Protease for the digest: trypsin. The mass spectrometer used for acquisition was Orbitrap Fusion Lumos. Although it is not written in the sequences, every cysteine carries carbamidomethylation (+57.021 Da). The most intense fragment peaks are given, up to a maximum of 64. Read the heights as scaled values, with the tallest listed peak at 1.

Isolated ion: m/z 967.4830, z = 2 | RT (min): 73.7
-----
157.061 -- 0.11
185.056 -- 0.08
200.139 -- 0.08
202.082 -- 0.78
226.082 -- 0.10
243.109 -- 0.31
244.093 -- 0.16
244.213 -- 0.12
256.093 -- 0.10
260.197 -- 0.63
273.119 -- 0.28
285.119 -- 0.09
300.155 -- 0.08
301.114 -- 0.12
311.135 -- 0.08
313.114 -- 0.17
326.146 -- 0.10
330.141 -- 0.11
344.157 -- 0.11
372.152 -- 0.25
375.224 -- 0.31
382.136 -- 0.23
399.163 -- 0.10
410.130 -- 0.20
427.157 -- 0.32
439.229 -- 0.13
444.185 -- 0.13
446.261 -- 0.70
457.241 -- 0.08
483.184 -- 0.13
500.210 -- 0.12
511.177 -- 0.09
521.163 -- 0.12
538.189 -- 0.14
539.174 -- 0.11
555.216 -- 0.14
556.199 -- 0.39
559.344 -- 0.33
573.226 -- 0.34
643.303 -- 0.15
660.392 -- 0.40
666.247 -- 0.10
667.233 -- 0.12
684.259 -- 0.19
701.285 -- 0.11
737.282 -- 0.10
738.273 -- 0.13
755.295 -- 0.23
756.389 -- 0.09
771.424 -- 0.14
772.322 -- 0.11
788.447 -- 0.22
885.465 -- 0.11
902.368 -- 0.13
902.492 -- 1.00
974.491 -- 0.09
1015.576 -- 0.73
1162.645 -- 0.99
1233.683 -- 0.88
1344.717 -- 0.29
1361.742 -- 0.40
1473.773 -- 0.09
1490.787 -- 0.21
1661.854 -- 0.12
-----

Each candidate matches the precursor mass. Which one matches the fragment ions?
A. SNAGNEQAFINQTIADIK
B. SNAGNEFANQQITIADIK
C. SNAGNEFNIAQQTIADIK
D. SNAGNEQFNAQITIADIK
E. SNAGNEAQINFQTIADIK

The answer is A. Matched b and y ions: 20 for A, 13 for B, 14 for C, 15 for D and 16 for E.

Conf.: confident
Fragment annotation: 902.492 (y(8)) | 1162.645 (y(10)) | 1233.683 (y(11)) | 202.082 (b(2)) | 1015.576 (y(9)) | 446.261 (y(4)) | 260.197 (y(2)) | 660.392 (y(6)) | 1361.742 (y(12)) | 556.199 (b(6)-NH3) | 573.226 (b(6)) | 559.344 (y(5)) | 427.157 (b(5)-NH3) | 243.109 (NQ internal) | 375.224 (y(3)) | 1344.717 (y(12)-NH3) | 273.119 (b(3)) | 372.152 (NEQ internal) | 755.295 (b(8)-NH3) | 788.447 (y(7)) | 1490.787 (y(13)) | 684.259 (b(7)-NH3) | 313.114 (b(4)-NH3) | 244.093 (NE internal) | 555.216 (b(6)-H2O) | 771.424 (y(7)-NH3) | 444.185 (b(5)) | 902.368 (b(9)-NH3) | 301.114 (GNE internal) | 1661.854 (y(15)) | 701.285 (b(7)) | 330.141 (b(4)) | 772.322 (b(8)) | 885.465 (y(8)-NH3) | 344.157 (NQT internal) | 226.082 (NE-H2O internal) | 256.093 (b(3)-NH3) | 326.146 (NQT-H2O internal) | 185.056 (b(2)-NH3) | 300.155 (IAD internal) | 457.241 (INQT internal)